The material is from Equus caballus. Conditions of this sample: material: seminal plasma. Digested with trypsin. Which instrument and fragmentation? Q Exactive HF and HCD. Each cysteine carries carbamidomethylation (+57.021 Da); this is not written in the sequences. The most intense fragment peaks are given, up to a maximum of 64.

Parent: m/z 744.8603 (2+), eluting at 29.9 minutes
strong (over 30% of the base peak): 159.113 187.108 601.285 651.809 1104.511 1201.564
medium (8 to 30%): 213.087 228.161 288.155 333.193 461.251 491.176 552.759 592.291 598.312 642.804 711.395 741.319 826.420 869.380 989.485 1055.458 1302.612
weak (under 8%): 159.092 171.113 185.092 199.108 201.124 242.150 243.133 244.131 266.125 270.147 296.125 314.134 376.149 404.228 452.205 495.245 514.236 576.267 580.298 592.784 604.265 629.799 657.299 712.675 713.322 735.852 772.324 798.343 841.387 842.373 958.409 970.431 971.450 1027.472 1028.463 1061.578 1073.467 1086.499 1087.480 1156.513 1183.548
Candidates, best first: {"SVTPDYDLHGAWK": "almost certain"}
Formula: C68H97N17O21; Calculated monoisotopic mass: 1487.7045 Da; Intensity explained: 84%; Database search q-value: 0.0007; Protein match: Fibronectin type-II domain-containing protein (LOC100070087, A0A3Q2HNU3); Location: 116-128; Taxon: Equus caballus; Termini: one end was not made by the enzyme
Annotated peaks: 333.193 -> y2 +WK, 404.228 -> y3 +A, 461.251 -> y4 +G, 598.312 -> y5 +H, 711.395 -> y6 +L, 826.420 -> y7 +D, 989.485 -> y8 +Y, 495.245 -> y8++, 1104.511 -> y9 +D, 552.759 -> y9++, 1201.564 -> y10 +P, 601.285 -> y10++, 1302.612 -> y11 +T, 651.809 -> y11++, 187.108 -> b2 +SV, 288.155 -> b3 +T, 1028.463 -> b9, 1086.499 -> y9-H2O, 1087.480 -> y9-NH3, 1183.548 -> y10-H2O, 642.804 -> y11-H2O++, 270.147 -> b3-H2O, 159.113 -> a2, 735.852 -> precursor-H2O++, 171.113 -> internal TP-CO, 185.092 -> internal PD-CO, 199.108 -> internal TP, 201.124 -> internal VT, 213.087 -> internal PD, 266.125 -> internal HGA, 296.125 -> internal TPD-H2O, 314.134 -> internal TPD, 376.149 -> internal PDY, 452.205 -> internal HGAW, 491.176 -> internal PDYD, 604.265 -> internal PDYDL, 741.319 -> internal PDYDLH, 159.092 -> immonium W